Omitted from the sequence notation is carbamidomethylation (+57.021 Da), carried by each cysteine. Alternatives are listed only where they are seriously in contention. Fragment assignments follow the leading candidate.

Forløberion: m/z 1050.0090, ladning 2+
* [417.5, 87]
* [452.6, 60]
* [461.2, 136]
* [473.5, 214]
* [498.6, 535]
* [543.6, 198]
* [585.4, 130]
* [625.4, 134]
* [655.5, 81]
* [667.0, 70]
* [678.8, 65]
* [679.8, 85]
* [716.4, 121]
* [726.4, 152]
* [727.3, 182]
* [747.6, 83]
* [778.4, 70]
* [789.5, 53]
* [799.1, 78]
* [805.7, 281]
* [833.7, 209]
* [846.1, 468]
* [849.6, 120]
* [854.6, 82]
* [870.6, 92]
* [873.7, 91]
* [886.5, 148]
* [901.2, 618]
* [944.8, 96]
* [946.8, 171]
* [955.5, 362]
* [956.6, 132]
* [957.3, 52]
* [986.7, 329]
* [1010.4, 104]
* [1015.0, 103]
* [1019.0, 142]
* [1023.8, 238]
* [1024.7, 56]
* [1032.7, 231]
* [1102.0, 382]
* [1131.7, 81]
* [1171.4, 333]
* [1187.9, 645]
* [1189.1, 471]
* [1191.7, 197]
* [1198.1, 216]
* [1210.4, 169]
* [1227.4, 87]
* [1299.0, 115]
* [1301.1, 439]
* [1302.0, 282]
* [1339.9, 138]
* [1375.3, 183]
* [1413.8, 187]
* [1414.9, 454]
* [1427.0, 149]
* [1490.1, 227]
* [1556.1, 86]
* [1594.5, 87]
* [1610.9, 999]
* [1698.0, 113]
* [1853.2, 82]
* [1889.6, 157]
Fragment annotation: 498.6 y(3)+ | 805.7 y(13)++ | 873.7 y(6)+ | 944.8 y(7)+ | 1187.9 y(9)+ | 1189.1 y(9)+ isotope | 1301.1 y(10)+ | 1302.0 y(10)+ isotope | 1413.8 y(11)+
Call: SESVSPVLLDQAFDLYCR [90%]
Elemental formula: C92H143N23O31S | Mass error: -0.3 ppm | Cleavages seen: 7 of 17

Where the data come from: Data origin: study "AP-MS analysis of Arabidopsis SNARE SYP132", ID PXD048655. The sample analysed here came from Arabidopsis thaliana. The sample: material: plasma membrane fraction, GFP-trap co-immunoprecipitate. The proteins underwent trypsin digestion. The instrument in this experiment was LTQ Orbitrap Elite; ions were fragmented by CID. Fragment masses are of low resolution, good to about 0.5 m/z.